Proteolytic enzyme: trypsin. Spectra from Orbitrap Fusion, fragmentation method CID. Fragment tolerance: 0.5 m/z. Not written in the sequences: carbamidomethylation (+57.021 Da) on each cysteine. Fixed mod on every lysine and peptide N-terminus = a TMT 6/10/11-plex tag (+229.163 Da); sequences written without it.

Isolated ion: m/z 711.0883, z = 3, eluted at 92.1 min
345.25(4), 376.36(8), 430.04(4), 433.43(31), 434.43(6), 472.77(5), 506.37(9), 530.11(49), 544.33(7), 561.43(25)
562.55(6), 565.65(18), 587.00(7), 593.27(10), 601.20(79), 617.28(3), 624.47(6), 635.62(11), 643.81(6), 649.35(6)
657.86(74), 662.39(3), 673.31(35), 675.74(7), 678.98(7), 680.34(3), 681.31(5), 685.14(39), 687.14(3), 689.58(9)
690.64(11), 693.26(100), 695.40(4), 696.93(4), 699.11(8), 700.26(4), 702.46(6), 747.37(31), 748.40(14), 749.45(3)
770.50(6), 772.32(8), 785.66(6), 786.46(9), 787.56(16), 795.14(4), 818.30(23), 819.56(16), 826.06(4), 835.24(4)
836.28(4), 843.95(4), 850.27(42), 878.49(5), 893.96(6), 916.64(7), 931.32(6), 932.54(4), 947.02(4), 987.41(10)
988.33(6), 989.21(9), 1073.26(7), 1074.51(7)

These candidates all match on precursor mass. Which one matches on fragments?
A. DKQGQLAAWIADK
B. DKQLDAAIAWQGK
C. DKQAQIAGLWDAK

B, sequence DKQLDAAIAWQGK.

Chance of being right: 99%
Peak annotations:
376.36 → y1
433.43 → y2
561.43 → y3
747.37 → y4
818.30 → y5
345.25 → b1
702.46 → b2
530.11 → b5^2
565.65 → b6^2
601.20 → b7^2
657.86 → b8^2
693.26 → b9^2
850.27 → b11^2
434.43 → y2 M+1
562.55 → y3 M+1
748.40 → y4 M+1